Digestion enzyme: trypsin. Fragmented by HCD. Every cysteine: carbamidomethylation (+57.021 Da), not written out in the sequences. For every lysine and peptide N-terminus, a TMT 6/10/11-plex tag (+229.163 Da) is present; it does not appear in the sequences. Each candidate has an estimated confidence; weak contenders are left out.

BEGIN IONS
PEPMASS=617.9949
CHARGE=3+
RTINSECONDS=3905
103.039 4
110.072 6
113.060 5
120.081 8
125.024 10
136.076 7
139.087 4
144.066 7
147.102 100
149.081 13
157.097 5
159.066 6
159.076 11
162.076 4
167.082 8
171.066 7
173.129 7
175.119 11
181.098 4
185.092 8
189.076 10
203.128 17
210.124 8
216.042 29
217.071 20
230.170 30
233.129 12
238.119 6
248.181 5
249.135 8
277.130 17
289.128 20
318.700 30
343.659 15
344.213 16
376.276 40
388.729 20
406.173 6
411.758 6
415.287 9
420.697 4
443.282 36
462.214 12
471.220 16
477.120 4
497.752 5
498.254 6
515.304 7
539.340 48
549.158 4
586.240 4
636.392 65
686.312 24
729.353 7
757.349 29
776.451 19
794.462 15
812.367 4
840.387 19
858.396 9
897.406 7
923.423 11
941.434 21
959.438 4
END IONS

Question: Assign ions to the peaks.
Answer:
136.08: Y immonium
157.10: internal VG
159.08: internal GT
216.04: Y(ph) immonium
230.17: whole tag
318.70: y3++
344.21: b1
376.28: y1
388.73: y5-H2O++
415.29: a2
443.28: b2
539.34: y2
636.39: y3
686.31: b3
729.35: a4
757.35: b4
776.45: y5-H2O
794.46: y5
840.39: b5-H2O
858.40: b5
941.43: b6-H2O
959.44: b6

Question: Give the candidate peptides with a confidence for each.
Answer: NVY[+79.9663]ATTVGTPYK (confidence 99%)